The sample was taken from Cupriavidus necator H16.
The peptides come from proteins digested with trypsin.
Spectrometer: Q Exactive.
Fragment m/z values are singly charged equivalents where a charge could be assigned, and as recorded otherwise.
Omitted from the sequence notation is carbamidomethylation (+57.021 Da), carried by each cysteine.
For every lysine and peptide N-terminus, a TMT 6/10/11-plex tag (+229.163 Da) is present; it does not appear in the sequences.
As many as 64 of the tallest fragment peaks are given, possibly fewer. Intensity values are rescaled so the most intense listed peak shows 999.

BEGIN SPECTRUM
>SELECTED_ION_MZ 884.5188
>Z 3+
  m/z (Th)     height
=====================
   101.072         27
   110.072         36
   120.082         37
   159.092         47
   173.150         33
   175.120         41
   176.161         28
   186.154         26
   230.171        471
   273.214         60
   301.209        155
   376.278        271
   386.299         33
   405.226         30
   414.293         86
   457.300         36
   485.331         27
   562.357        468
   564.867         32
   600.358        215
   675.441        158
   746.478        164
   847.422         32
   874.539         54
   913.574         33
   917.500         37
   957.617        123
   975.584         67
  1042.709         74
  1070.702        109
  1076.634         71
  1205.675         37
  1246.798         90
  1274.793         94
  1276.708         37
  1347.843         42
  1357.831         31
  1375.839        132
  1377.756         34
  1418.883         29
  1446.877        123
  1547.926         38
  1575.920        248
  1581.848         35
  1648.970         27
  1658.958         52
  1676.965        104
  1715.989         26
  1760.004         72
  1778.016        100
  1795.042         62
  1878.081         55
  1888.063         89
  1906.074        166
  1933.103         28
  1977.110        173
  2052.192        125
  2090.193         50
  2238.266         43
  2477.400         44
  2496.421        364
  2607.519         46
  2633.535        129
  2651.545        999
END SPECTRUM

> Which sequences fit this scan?
* AIADKIGFTAETTQAIWK	confident, 99%

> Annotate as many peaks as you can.
2651.545 = precursor; 230.171 = intact tag; 562.357 = y(2); 376.278 = y(1); 1575.920 = b(11); 600.358 = b(4); 1977.110 = b(15); 1906.074 = b(14); 746.478 = y(4); 675.441 = y(3); 301.209 = b(1); 1375.839 = b(9); 2052.192 = y(14); 957.617 = b(5); 1446.877 = b(10); 1070.702 = b(6); 1676.965 = b(12); 1778.016 = b(13); 1274.793 = b(8); 1246.798 = a(8); 1888.063 = b(14)-H2O; 414.293 = b(2); 1042.709 = a(6); 1760.004 = b(13)-H2O; 1076.634 = y(7); 975.584 = y(6); 273.214 = a(1); 1878.081 = a(14); 874.539 = y(5); 1658.958 = b(12)-H2O; 2090.193 = b(16); 159.092 = immonium W; 2238.266 = y(16); 1347.843 = a(9); 1547.926 = a(11); 120.082 = immonium F; 1205.675 = y(8); 1276.708 = y(9); 1581.848 = y(12); 1377.756 = y(10); 386.299 = a(2); 1357.831 = b(9)-H2O; 1418.883 = a(10); 485.331 = b(3); 101.072 = immonium Q; 1648.970 = a(12)

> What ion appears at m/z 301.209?
The peak at m/z 301.209 is assigned to b(1), which represents the first residue (A), charge 1+.

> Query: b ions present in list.
b1, b2, b3, b4, b5, b6, b8, b9, b10, b11, b12, b13, b14, b15 and b16.